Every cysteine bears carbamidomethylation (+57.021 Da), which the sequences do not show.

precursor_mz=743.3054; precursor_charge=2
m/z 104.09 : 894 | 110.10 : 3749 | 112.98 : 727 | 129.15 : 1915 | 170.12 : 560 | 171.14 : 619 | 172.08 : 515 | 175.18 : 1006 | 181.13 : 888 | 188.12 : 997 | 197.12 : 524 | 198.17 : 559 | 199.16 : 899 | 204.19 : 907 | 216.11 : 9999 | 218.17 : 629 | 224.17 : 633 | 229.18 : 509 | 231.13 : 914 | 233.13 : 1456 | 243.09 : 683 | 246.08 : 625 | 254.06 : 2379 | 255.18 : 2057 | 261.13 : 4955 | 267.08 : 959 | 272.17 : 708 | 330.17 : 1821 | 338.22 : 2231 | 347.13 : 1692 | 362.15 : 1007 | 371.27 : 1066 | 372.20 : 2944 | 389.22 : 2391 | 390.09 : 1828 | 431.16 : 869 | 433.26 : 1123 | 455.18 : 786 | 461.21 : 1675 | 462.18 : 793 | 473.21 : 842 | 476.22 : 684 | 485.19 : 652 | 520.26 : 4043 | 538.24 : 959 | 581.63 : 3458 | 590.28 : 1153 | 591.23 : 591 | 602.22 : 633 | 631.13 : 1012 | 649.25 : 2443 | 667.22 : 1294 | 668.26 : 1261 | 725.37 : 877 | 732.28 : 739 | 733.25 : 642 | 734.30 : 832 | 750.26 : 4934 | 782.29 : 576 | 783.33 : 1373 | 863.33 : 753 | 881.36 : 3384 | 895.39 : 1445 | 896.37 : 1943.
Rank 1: TNMEEMTEMQGGK - 0.99
PTMs: none | Molecular formula: C57H96N16O24S3 | Theoretical neutral mass: 1484.5946 Da | Share of listed intensity explained: 50% | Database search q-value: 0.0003 | Order not shown by the fragments: T1-N2, G12-K13
Peak labels: Imm-M 104.09; y1-H2O 129.15; a2 188.12; b2-H2O 198.17; y2 204.19; b2 216.11; y3-H2O 243.09; y3 261.13; b3-NH3 330.17; b3 347.13; y4-H2O 371.27; y4-NH3 372.20; y4 389.22; b4 476.22; y5 520.26; y6 649.25; y7-H2O 732.28; parent-H2O(2+) 734.30; y7 750.26; y8-H2O 863.33; y8 881.36

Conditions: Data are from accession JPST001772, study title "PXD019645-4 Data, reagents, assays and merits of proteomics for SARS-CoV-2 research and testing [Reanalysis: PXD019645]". Protease for the digest: trypsin. The measurements were made on Orbitrap Fusion Lumos. Fragment masses are of low resolution, good to about 0.5 m/z.